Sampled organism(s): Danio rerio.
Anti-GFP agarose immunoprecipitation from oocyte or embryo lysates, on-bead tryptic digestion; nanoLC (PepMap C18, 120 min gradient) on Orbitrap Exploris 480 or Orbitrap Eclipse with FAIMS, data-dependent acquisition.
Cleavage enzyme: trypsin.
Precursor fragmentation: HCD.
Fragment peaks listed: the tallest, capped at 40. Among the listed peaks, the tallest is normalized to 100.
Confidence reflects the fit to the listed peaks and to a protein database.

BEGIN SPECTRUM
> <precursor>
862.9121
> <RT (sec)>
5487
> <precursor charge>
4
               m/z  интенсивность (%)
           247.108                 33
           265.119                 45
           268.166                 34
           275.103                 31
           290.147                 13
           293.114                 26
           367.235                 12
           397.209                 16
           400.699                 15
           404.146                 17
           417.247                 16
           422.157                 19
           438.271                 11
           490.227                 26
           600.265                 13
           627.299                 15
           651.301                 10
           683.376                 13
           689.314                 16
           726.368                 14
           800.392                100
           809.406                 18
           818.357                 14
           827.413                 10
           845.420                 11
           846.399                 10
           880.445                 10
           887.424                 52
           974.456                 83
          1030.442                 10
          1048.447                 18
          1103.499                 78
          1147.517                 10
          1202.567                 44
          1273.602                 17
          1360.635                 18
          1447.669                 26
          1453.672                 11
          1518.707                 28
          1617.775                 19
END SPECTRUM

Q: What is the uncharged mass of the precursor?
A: The neutral mass is 3447.619 Da, from (m/z − 1.00728) × 4.

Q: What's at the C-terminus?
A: R = arginine.

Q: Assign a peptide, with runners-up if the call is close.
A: EYEPVAETEVTAASSPAVVASSAVESSPNVAEDR
Chance of being right: 0.99

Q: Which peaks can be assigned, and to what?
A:
290.147	y2
490.227	y4
800.392	y7
400.699	y7(2+)
887.424	y8
974.456	y9
1103.499	y10
1202.567	y11
1273.602	y12
1360.635	y13
1447.669	y14
1518.707	y15
1617.775	y16
293.114	b2
422.157	b3
689.314	b6
818.357	b7
1048.447	b9
1147.517	b10
275.103	b2-H2O
404.146	b3-H2O
600.265	b5-H2O
1030.442	b9-H2O
265.119	a2
268.166	int(PVA)
367.235	int(PAVV)
397.209	int(EPVA)
438.271	int(PAVVA)
627.299	int(PVAETE)

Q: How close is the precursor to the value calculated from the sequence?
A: The calculated m/z comes out at 862.9114, for an error of +0.8 ppm.

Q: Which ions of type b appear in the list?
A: b2, b3, b6, b7, b9 and b10.